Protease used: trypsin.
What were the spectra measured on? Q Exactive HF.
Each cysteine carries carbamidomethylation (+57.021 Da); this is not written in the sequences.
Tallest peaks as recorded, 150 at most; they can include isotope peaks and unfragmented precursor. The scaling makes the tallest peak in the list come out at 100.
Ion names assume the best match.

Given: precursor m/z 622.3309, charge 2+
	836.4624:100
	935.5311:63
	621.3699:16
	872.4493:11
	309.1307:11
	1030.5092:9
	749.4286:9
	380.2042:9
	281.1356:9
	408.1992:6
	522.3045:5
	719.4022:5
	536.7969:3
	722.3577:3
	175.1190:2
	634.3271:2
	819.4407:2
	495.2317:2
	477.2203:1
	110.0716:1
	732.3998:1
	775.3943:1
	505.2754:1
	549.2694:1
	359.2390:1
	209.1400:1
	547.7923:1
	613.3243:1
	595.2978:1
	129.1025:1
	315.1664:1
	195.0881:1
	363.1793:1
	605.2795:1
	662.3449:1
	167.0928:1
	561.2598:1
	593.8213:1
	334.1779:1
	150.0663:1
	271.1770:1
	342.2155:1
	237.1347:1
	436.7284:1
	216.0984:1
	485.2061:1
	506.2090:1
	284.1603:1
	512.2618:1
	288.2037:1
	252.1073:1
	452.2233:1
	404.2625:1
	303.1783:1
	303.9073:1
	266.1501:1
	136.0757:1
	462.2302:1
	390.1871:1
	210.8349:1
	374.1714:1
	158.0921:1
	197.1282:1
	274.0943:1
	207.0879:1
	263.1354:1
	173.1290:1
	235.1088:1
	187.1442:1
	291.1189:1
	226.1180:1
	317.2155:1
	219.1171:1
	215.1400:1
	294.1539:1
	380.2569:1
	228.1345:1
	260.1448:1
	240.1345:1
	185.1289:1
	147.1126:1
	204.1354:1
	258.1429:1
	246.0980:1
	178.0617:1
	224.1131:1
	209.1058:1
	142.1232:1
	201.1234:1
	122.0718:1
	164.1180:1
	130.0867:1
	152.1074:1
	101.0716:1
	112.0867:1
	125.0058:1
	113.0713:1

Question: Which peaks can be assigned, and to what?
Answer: 175.1190 = y(1); 288.2037 = y(2); 359.2390 = y(3); 522.3045 = y(4); 749.4286 = y(6); 836.4624 = y(7); 935.5311 = y(8); 536.7969 = y(9)++; 593.8213 = y(11)++; 309.1307 = b(4); 408.1992 = b(5); 495.2317 = b(6); 722.3577 = b(8); 158.0921 = y(1)-NH3; 271.1770 = y(2)-NH3; 342.2155 = y(3)-NH3; 505.2754 = y(4)-NH3; 732.3998 = y(6)-NH3; 819.4407 = y(7)-NH3; 291.1189 = b(4)-H2O; 390.1871 = b(5)-H2O; 477.2203 = b(6)-H2O; 605.2795 = b(7)-H2O; 281.1356 = a(4); 380.2042 = a(5); 613.3243 = parent-H2O++; 167.0928 = internal GH-CO; 185.1289 = internal AL; 195.0881 = internal GH; 209.1400 = internal HV-CO; 216.0984 = internal SQ; 228.1345 = internal QV; 235.1088 = internal YA; 237.1347 = internal HV; 252.1073 = internal GGH; 294.1539 = internal GHV; 315.1664 = internal VSQ; 334.1779 = internal VYA; 452.2233 = internal HVSQ; 101.0716 = Q immonium; 110.0716 = H immonium; 112.0867 = R-NH3 immonium; 136.0757 = Y immonium

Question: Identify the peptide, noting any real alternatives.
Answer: GGGHVSQVYALR 99%

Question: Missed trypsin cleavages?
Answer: Zero missed sites.

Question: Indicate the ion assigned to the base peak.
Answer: The signal at m/z 836.4624 corresponds to y(7), namely the last 7 residues (SQVYALR), charge 1+.

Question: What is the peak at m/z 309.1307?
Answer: m/z 309.1307 is labelled b(4), which refers to the first 4 residues (GGGH), charge 1+.

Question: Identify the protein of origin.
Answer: Small ribosomal subunit protein uS9c (PPAR00522_LOCUS15566, A0A6U0XC29, Polytomella parva), residues 75 to 86.